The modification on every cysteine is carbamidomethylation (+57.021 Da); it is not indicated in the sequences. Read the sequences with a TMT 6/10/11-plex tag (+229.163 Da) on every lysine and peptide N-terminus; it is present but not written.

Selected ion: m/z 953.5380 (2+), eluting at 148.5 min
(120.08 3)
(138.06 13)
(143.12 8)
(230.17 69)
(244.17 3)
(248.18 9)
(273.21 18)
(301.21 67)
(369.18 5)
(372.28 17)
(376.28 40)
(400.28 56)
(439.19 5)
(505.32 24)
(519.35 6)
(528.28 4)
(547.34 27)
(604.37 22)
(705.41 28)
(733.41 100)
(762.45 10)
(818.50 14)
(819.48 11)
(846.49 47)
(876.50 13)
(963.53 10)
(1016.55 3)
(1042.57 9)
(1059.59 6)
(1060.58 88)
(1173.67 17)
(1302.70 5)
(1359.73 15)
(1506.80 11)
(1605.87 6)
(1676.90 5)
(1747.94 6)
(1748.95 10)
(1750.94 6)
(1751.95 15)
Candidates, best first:
1) AVFGELPSGGGTVEK (confidence 99%)
Chemical formula: C80[13C]8H142N18[15N]2O26
Monoisotopic mass: 1905.0613 Da
Mass error: +0.1 ppm
Backbone bonds with an ion: 12 of 14
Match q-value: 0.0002
From protein: Galactose mutarotase (GALM, Q96C23)
Location: 7-21
Observed mass: 1905.061 Da
Residues the ladder does not order: G11-V13
Matched peaks:
* 120.08 = Imm-F
* 230.17 = whole tag
* 273.21 = a1
* 301.21 = b1
* 372.28 = a2
* 376.28 = y1
* 400.28 = b2
* 505.32 = y2
* 519.35 = a3
* 547.34 = b3
* 604.37 = b4
* 705.41 = a5
* 733.41 = b5
* 762.45 = y5
* 818.50 = a6
* 819.48 = y6
* 846.49 = b6
* 876.50 = y7
* 963.53 = y8
* 1042.57 = y9-H2O
* 1060.58 = y9
* 1173.67 = y10
* 1359.73 = y12
* 1506.80 = y13
* 1605.87 = y14

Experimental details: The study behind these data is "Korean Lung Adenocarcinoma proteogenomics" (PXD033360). The sample analysed here came from Homo sapiens. Experimental condition: material: lung tissue; clinical group: never-smoker lung adenocarcinoma without EGFR or ALK alteration; extract: tryptic peptides, high-pH reversed-phase fraction, global proteome; fraction: 24. Proteins were digested with trypsin. Precursors were fragmented using HCD; instrument: Q Exactive.